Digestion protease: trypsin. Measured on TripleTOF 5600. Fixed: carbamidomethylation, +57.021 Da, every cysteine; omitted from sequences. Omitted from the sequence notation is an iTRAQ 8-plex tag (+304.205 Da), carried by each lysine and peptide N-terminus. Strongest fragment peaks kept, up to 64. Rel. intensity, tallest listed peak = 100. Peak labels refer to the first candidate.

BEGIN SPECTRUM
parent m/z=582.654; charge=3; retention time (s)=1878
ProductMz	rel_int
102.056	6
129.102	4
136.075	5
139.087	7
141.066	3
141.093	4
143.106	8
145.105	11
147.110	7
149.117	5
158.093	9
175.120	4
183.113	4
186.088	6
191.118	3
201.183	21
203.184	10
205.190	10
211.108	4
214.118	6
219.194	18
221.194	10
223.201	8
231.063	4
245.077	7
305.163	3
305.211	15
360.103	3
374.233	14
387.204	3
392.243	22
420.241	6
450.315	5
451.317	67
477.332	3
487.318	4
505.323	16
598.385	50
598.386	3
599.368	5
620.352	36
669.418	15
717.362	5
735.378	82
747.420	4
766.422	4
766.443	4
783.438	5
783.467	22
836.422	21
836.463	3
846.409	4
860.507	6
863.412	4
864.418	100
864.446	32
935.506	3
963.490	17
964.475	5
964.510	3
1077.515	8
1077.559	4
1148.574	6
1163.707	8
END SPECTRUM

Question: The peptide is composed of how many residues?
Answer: It has 10 residues.

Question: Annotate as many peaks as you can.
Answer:
| m/z | ion |
|---|---|
| 451.32 | y1 +K |
| 598.39 | y2 +F |
| 669.42 | y3 +A |
| 783.47 | y4 +N |
| 392.24 | b1 +S |
| 505.32 | b2 +L |
| 620.35 | b3 +D |
| 735.38 | b4 +D |
| 864.42 | b5 +E |
| 963.49 | b6 +V |
| 1077.52 | b7 +N |
| 1148.57 | b8 +A |
| 766.44 | y4-NH3 |
| 487.32 | b2-H2O |
| 717.36 | b4-H2O |
| 846.41 | b5-H2O |
| 477.33 | a2 |
| 836.42 | a5 |
| 158.09 | internal NA-CO |
| 186.09 | internal NA |
| 214.12 | internal VN |
| 245.08 | internal DE |
| 360.10 | internal DDE |
| 305.21 | cleaved tag |

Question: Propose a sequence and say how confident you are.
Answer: {"SLDDEVNAFK": 0.99}

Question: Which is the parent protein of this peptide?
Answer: Septin-type G domain-containing protein (SEPTIN6, A0ABI7VUJ0), residues 631 to 640.

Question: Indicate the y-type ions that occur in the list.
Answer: y1, y2, y3 and y4.

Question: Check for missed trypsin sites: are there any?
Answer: Zero missed sites.

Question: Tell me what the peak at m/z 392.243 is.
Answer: m/z 392.243 represents b1, namely the first residue (S), charge 1+.